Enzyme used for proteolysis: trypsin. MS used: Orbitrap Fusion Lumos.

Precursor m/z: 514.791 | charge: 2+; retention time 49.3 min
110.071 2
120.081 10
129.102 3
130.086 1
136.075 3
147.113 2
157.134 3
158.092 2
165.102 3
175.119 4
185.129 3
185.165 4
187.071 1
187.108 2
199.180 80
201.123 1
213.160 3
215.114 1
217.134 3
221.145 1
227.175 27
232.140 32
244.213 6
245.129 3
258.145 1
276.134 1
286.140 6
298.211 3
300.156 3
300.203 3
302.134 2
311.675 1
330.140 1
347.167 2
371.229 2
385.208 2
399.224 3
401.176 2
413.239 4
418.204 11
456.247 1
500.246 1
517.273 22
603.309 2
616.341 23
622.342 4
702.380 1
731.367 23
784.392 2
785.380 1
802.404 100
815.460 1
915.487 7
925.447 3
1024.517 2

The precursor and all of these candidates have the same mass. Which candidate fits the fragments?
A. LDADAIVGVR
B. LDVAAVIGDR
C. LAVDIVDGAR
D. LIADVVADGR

D
The number of matched b and y ions is 3 for A, 4 for B, 6 for C and 12 for D.

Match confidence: 99%
Fragment ions:
ion	m/z
int(IA-CO)	157.134
y1-NH3	158.092
y1	175.119
int(IA)	185.129
int(AD)	187.071
a2	199.180
y2-NH3	215.114
b2	227.175
y2	232.140
int(ADV)	286.140
b3	298.211
int(IAD)	300.156
y3-NH3	330.140
y3	347.167
int(ADVV)	385.208
int(IADV)	399.224
y4-NH3	401.176
b4	413.239
y4	418.204
y5-NH3	500.246
y5	517.273
y6	616.341
y7	731.367
y8-H2O	784.392
y8-NH3	785.380
y8	802.404
y9	915.487